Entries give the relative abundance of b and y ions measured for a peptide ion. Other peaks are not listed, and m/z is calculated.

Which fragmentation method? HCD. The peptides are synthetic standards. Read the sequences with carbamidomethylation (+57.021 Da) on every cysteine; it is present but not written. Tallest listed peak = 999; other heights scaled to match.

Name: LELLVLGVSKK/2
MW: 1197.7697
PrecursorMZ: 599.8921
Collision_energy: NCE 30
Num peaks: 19
147.113 226 y1
243.134 999 b2
275.208 38 y2
356.218 582 b3
362.240 106 y3
365.745 15 y7²⁺
422.287 32 y8²⁺
461.308 46 y4
469.302 166 b4
478.829 426 y9²⁺
518.330 360 y5
543.350 120 y10²⁺
568.370 128 b5
631.414 443 y6
681.455 31 b6
730.482 449 y7
843.566 323 y8
956.650 334 y9
1085.693 51 y10

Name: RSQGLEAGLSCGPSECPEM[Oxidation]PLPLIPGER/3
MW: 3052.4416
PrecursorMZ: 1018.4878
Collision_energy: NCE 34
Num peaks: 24
175.119 118 y1
361.183 32 y3
372.199 21 b3
391.232 34 y7²⁺
458.236 999 y4
542.305 55 b5
571.320 110 y5
671.347 144 b6
682.866 21 y12²⁺
684.404 22 y6
742.384 85 b7
781.457 490 y7
799.406 88 b8
894.541 30 y8
912.490 166 b9
991.594 393 y9
999.522 90 b10
1138.629 28 y10
1159.552 65 b11
1216.574 98 b12
1364.724 81 y12
1400.659 28 b14
1529.701 95 b15
1689.732 45 b16

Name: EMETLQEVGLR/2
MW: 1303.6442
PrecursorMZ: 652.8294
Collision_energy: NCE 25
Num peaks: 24
175.119 114 y1
261.090 217 b2
288.203 57 y2
345.224 578 y3
351.201 29 y6²⁺
390.133 106 b3
407.743 39 y7²⁺
444.293 281 y4
458.267 53 y8²⁺
491.181 60 b4
522.788 63 y9²⁺
573.336 505 y5
588.308 38 y10²⁺
604.265 56 b5
701.394 999 y6
732.323 25 b6
814.478 393 y7
861.366 27 b7
915.526 398 y8
960.434 20 b8
1017.456 7 b9
1044.568 327 y9
1130.540 4 b10
1175.609 4 y10